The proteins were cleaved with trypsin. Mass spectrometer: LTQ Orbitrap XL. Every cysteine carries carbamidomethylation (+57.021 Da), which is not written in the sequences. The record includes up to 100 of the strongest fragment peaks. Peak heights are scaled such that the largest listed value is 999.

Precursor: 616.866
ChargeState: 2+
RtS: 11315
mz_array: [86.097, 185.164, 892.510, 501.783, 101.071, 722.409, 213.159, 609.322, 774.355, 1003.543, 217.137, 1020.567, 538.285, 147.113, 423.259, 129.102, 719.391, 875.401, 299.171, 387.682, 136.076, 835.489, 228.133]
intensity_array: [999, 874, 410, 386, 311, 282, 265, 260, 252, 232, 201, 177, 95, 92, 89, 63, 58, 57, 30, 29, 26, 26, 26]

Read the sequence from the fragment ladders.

The 2+ precursor ion, m/z 616.866, has neutral mass 1231.717 Da.

From a start of water plus a proton (19.018), the y ions read from the C-terminal end:
y1 147.113: +128.095 = K
y3 423.259: +276.146 = a gap (could be L/I + Y, in either order)
y4 538.285: +115.026 = D
y5 609.322: +71.037 = A
y6 722.409: +113.087 = L/I
y7 835.489: +113.080 = L/I
y8 892.510: +57.021 = G
y9 1020.567: +128.057 = Q
What is left from the last y ion to MH+: 212.16 = a gap (could be L/I + V, in either order)

So far the sequence reads [gap 212.16]QGLLAD[gap 276.146]K, with masses in place of the unread parts. L stands for leucine or isoleucine, which have the same mass.

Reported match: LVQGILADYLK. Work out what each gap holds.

212.16 = LV (calculated 212.152)
276.146 = YL (calculated 276.147)
The peptide's calculated mass is 1231.718 Da.

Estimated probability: 0.99
Marked peaks:
86.097,imm. L/I
185.164,a2
892.510,y8
501.783,y9-H2O^2
101.071,imm. Q
722.409,y6
213.159,b2
609.322,y5
1003.543,y9-NH3
1020.567,y9
538.285,y4
147.113,y1
423.259,y3
129.102,y1-H2O
299.171,int(QGI)
136.076,imm. Y
835.489,y7
228.133,int(VQ)